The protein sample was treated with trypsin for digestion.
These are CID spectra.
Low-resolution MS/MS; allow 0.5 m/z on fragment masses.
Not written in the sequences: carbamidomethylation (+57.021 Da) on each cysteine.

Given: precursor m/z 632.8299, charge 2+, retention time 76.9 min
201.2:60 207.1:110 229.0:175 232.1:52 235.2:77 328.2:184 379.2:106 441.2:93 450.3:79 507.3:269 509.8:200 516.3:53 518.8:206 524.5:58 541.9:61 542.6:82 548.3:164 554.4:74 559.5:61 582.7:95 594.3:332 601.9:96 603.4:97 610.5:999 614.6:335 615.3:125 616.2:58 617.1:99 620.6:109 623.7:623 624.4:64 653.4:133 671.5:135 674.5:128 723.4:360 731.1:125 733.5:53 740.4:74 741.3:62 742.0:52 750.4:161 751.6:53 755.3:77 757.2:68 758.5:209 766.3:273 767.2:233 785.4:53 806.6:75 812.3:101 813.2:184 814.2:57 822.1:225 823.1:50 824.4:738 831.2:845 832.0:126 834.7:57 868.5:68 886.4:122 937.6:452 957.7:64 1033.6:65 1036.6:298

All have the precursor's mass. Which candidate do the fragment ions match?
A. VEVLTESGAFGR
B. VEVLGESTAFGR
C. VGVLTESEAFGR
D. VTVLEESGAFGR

A, i.e. VEVLTESGAFGR. b and y ions matched in the spectrum: 18 for A, 13 for B, 6 for C and 12 for D.

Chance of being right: 0.99
Peak annotations: y(8) (824.4); prec-H2O^2+ (623.7); y(9) (937.6); y(7) (723.4); y(6) (594.3); y(10) (1036.6); y(5) (507.3); b(7) (758.5); y(10)^2+ (518.8); b(3) (328.2); b(6) (671.5); b(6)-H2O (653.4); b(9) (886.4); y(3) (379.2); b(4) (441.2); y(4) (450.3); b(7)-H2O (740.4); b(9)-H2O (868.5); b(10) (1033.6); a(2) (201.2); y(2) (232.1)